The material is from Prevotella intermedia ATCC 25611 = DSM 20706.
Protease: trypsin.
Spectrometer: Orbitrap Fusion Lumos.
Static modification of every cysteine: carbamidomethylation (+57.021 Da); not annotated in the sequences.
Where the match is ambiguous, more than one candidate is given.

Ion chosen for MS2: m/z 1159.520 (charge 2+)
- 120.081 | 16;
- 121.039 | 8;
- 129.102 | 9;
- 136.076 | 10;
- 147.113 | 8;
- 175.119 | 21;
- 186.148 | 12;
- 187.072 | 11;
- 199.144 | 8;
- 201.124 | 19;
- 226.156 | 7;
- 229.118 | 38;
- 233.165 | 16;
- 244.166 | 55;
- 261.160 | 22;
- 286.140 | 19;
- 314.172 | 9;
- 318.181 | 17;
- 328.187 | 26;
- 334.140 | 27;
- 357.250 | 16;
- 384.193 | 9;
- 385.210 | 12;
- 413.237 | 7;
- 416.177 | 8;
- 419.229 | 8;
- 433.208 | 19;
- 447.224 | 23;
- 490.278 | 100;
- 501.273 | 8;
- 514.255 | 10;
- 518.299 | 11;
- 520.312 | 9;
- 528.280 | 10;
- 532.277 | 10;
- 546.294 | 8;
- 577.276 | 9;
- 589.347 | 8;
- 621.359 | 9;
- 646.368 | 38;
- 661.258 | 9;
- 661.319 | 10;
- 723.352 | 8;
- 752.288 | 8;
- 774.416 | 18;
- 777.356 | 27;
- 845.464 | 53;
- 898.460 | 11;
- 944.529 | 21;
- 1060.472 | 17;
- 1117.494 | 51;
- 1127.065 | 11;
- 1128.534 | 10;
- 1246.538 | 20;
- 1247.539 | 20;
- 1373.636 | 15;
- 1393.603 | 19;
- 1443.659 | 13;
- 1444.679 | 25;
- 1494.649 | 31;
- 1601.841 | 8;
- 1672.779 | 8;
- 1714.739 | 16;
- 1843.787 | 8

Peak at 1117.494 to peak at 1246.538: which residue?
That is a gap of 129.044, so it matches glutamate (E) (residue mass 129.043).

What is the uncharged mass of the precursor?
Mass (neutral) 2317.025 Da, computed as (m/z − 1.00728) × 2.

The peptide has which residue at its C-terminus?
Arginine (R)

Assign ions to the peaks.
[(1117.494, "y10"), (229.118, "b2"), (1494.649, "y13"), (334.140, "FEG internal"), (777.356, "y6"), (328.187, "b3"), (175.119, "y1"), (1247.539, "y11 isotope"), (1246.538, "y11"), (201.124, "a2"), (433.208, "VFEG internal"), (1393.603, "y12"), (1060.472, "y9"), (1714.739, "y15"), (120.081, "Imm-F"), (661.319, "b6"), (136.076, "Imm-Y"), (577.276, "y4"), (1843.787, "y16")]

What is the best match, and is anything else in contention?
- DIVFEGYTFEGPADAEELCR | 0.99

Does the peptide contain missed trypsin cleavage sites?
Missed cleavages: none.

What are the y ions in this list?
y1, y4, y6, y9, y10, y11, y12, y13, y15 and y16.

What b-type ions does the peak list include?
b2, b3 and b6.

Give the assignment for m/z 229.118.
The peak at m/z 229.118 is b2: the first 2 residues (DI), charge 1+.